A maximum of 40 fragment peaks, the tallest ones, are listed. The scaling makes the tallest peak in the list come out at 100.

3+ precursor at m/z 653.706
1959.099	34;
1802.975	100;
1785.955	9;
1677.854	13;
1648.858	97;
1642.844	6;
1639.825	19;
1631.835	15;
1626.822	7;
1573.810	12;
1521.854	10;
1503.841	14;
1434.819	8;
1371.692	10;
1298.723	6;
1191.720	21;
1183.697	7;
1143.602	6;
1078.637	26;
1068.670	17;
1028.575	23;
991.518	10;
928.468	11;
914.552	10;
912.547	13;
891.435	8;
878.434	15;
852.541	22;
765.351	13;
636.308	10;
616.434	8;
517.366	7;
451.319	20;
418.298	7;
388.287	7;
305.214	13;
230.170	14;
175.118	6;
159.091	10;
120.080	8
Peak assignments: no ion series assigned
Peptide: no confident match
Observed mass: 1958.096 Da

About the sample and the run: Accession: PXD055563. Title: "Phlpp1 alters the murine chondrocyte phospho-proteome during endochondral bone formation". Biological source: Mus musculus. Protein digestion was performed with trypsin. The peptides were measured on Orbitrap Fusion Lumos.